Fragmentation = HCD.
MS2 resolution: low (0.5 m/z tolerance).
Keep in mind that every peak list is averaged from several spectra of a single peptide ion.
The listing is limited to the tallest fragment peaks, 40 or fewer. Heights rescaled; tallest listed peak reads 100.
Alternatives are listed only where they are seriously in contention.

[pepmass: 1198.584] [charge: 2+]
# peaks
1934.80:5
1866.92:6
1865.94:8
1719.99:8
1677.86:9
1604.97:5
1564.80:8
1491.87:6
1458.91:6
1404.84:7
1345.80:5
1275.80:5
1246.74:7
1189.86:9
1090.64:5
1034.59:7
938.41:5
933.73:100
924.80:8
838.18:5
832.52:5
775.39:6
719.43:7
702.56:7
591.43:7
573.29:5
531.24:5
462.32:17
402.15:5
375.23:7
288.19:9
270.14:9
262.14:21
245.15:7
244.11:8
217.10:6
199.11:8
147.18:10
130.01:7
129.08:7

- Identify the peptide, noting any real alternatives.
    [Acetyl]-SSAQDPFYIVREEIQESIDK (0.99)

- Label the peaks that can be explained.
  y1-H2O 129.08; y1 147.18; b2-H2O 199.11; b2 217.10; y2-H2O 244.11; y2 262.14; b3-H2O 270.14; b3 288.19; y3 375.23; y4 462.32; b5 531.24; y5-H2O 573.29; y5 591.43; y6 719.43; b7 775.39; y7 832.52; y15^2 933.73; b8 938.41; b9-NH3 1034.59; precursor-H2O^2 1189.86; y10 1246.74; y11 1345.80; y12 1458.91; b13 1564.80; y13-NH3 1604.97; b14 1677.86; y15 1865.94; y15 M+1 1866.92

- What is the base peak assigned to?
  The annotation at m/z 933.73 is y15^2, which stands for the last 15 residues (PFYIVREEIQESIDK), charge 2+.

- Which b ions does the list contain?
  b2, b3, b5, b7, b8, b13 and b14.

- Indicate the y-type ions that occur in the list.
  y1, y2, y3, y4, y5, y6, y7, y10, y11, y12 and y15.